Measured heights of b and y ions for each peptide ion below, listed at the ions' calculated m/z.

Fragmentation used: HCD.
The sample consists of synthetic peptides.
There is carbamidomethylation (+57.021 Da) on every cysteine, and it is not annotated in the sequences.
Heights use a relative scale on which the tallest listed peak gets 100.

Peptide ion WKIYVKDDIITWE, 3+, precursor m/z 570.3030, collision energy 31
```
148.060; 100 (y1),
334.140; 33 (y2),
315.182; 20 (b2),
581.319; 18 (b9 2+),
688.385; 17 (b11 2+),
637.861; 15 (b10 2+),
428.266; 14 (b3),
690.397; 13 (b5),
1161.630; 9 (b9),
435.187; 7 (y3),
524.777; 7 (b8 2+),
591.329; 5 (b4),
1375.762; 4 (b11)
```

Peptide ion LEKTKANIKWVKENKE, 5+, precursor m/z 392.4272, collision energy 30
```
148.060; 100 (y1),
647.336; 77 (y5),
529.967; 67 (y13 3+),
519.241; 51 (y4),
530.793; 45 (y8 2+),
746.404; 44 (y6),
391.892; 43 (y9 3+),
466.745; 43 (y7 2+),
390.198; 40 (y3),
276.155; 37 (y2),
785.452; 37 (b7),
679.875; 35 (y11 2+),
324.172; 34 (y5 2+),
393.229; 28 (b7 2+),
496.284; 26 (y12 3+),
606.859; 22 (b10 2+),
932.484; 22 (y7),
572.665; 18 (y14 3+),
373.706; 12 (y6 2+)
```

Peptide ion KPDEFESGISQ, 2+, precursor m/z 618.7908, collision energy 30
```
234.108; 100 (y2),
147.076; 99 (y1),
1003.473; 45 (b9),
890.389; 27 (b8),
1090.505; 15 (b10),
341.182; 11 (b3),
226.155; 8 (b2),
746.336; 7 (b6),
545.756; 6 (b10 2+),
617.293; 5 (b5),
833.368; 5 (b7),
470.225; 4 (b4),
404.214; 2 (y4),
491.246; 2 (y5)
```

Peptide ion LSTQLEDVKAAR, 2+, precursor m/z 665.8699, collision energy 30
```
788.426; 100 (y7),
901.510; 100 (y8),
565.812; 93 (y10 2+),
609.328; 62 (y11 2+),
659.383; 51 (y6),
544.357; 35 (y5),
1029.569; 32 (y9),
445.288; 25 (y4),
317.193; 24 (y3),
515.288; 23 (y9 2+),
201.123; 21 (b2),
175.119; 20 (y1),
1130.616; 20 (y10),
430.230; 19 (b4),
451.259; 13 (y8 2+),
1217.648; 11 (y11),
543.314; 10 (b5),
246.156; 8 (y2),
672.356; 4 (b6),
886.452; 4 (b8)
```

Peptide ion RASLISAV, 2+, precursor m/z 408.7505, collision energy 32
```
428.262; 100 (b4),
628.378; 64 (b6),
118.086; 57 (y1),
541.346; 45 (b5),
699.415; 44 (b7),
189.123; 27 (y2),
315.178; 7 (b3),
314.692; 5 (b6 2+),
502.324; 5 (y5),
276.155; 3 (y3),
214.634; 2 (b4 2+)
```

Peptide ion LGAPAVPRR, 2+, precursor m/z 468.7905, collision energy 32
```
348.219; 100 (y6 2+),
175.119; 46 (y1),
171.113; 34 (b2),
383.738; 27 (y7 2+),
428.273; 22 (y3),
695.431; 20 (y6),
412.248; 19 (y8 2+),
598.378; 10 (y5),
242.150; 8 (b3),
823.490; 8 (y8),
527.341; 4 (y4),
339.203; 3 (b4),
762.462; 3 (b8)
```

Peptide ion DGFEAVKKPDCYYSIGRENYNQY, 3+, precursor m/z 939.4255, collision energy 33
```
320.124; 100 (b3),
520.204; 94 (b5),
449.167; 58 (b4),
182.081; 37 (y1),
1043.454; 32 (y8),
1243.570; 32 (y10),
875.462; 20 (b8),
619.272; 19 (b6),
310.140; 16 (y2),
173.056; 15 (b2),
1156.538; 15 (y9),
1115.515; 10 (b19 2+),
424.183; 9 (y3),
1197.047; 9 (b20 2+),
986.433; 7 (y7),
1058.494; 6 (b18 2+),
1087.542; 6 (b10),
1406.634; 6 (y11),
1184.555; 5 (y19 2+),
544.275; 4 (b10 2+),
705.822; 4 (b12 2+),
887.411; 3 (b15 2+)
```

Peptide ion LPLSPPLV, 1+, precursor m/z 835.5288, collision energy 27
```
425.276; 100 (y4),
512.308; 10 (y5),
328.223; 5 (y3),
411.260; 5 (b4),
508.313; 4 (b5),
718.450; 4 (b7),
722.445; 4 (y7),
211.144; 3 (b2),
605.366; 1 (b6)
```

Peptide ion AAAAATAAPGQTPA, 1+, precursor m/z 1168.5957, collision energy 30
```
570.288; 100 (y6),
528.278; 36 (b7),
457.241; 22 (b6),
641.325; 18 (y7),
599.315; 14 (b8),
356.193; 13 (b5),
285.156; 10 (b4),
288.155; 7 (y3),
187.108; 5 (y2),
214.119; 5 (b3)
```

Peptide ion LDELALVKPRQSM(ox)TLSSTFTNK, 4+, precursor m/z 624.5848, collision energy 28
```
794.749; 100 (y21 3+),
784.384; 86 (y7),
756.407; 52 (y20 3+),
799.932; 48 (b14 2+),
229.118; 31 (b2),
697.352; 24 (y6),
807.401; 24 (y14 2+),
610.320; 21 (y5),
358.161; 17 (b3),
509.272; 14 (y4),
542.282; 14 (b5),
675.698; 14 (y18 3+),
713.393; 14 (y19 3+),
749.408; 14 (b13 2+),
871.449; 14 (y15 2+),
920.983; 14 (y16 2+),
147.113; 10 (y1),
261.156; 10 (y2),
362.203; 10 (y3),
533.624; 10 (b14 3+),
655.366; 7 (b6),
856.474; 7 (b15 2+),
977.525; 7 (y17 2+),
1013.044; 7 (y18 2+),
471.245; 3 (b4),
499.941; 3 (b13 3+),
581.302; 3 (y15 3+),
652.019; 3 (y17 3+),
897.468; 3 (y8)
```

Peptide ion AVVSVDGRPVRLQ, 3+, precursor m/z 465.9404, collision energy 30
```
613.354; 100 (y11 2+),
563.820; 51 (y10 2+),
413.256; 23 (y7 2+),
171.113; 15 (b2),
520.304; 7 (y9 2+),
470.770; 4 (y8 2+),
612.383; 4 (y5),
662.888; 3 (y12 2+),
147.076; 2 (y1),
270.181; 1 (b3)
```

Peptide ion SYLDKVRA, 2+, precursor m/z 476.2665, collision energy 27
```
701.430; 100 (y6),
588.346; 77 (y5),
351.219; 64 (y6 2+),
251.103; 59 (b2),
473.319; 32 (y4),
432.751; 29 (y7 2+),
345.224; 12 (y3),
364.187; 8 (b3),
431.743; 8 (b7 2+),
246.156; 5 (y2),
479.214; 5 (b4),
294.677; 3 (y5 2+),
706.377; 2 (b6),
864.494; 2 (y7),
237.163; 1 (y4 2+)
```

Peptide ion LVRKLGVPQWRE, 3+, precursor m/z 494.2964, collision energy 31
```
358.180; 100 (y5 2+),
715.352; 83 (y5),
766.530; 35 (b7),
383.769; 21 (b7 2+),
618.299; 19 (y4),
490.241; 17 (y3),
148.060; 12 (y1),
667.461; 8 (b6),
497.356; 4 (b4),
610.440; 4 (b5),
213.160; 3 (b2),
305.724; 3 (b5 2+),
432.295; 3 (b8 2+),
634.865; 3 (y10 2+),
684.399; 3 (y11 2+),
304.162; 2 (y2),
334.234; 2 (b6 2+),
369.261; 2 (b3),
407.714; 2 (y6 2+),
871.442; 2 (y7)
```

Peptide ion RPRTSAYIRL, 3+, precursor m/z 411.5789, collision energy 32
```
538.814; 100 (y9 2+),
416.725; 69 (b7 2+),
132.102; 59 (y1),
564.350; 51 (y4),
401.287; 36 (y3),
635.388; 36 (y5),
473.267; 33 (b8 2+),
335.193; 28 (b6 2+),
722.420; 26 (y6),
288.203; 23 (y2),
823.467; 21 (y7),
205.635; 18 (b3 2+),
254.161; 13 (b2),
490.288; 8 (y8 2+),
832.442; 8 (b7),
299.675; 5 (b5 2+),
551.317; 5 (b9 2+)
```